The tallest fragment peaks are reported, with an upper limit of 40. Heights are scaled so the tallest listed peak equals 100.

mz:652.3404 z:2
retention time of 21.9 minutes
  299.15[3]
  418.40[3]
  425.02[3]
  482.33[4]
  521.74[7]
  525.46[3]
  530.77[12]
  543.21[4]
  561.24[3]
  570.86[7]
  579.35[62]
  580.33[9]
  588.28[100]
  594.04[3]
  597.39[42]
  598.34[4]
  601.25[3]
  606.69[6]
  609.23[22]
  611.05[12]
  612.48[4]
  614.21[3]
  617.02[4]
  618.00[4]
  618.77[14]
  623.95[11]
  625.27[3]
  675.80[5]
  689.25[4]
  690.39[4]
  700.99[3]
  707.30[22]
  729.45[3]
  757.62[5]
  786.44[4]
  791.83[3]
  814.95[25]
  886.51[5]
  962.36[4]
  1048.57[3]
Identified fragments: 418.40 = y3 | 707.30 = y5 | 1048.57 = y8 | 482.33 = b4 | 597.39 = b5 | 886.51 = b7 | 689.25 = y5-H2O | 690.39 = y5-NH3 | 729.45 = a6 | 579.35 = b5-H2O or b9 2+ | 598.34 = b5 13C
Likeliest peptide: RVILDC[+57.0215]ERDK - 99%
Theoretical neutral mass: 1302.6714 Da; Precursor error: -4.0 ppm; Bond coverage: 4 of 9; Observed mass: 1302.666 Da

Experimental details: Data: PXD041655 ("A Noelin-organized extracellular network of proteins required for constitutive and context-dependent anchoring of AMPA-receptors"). The study's record names Mus musculus and Rattus norvegicus. Sample details: method: Orbitrap Elite, nanoLC-MS/MS, CID top-10, positive; genotype: wild type; treatment: affinity purification with anti-GluA1-4 antibody mix. The proteins had been digested by trypsin. Acquired with CID fragmentation. MS2 resolution: low (0.5 m/z tolerance).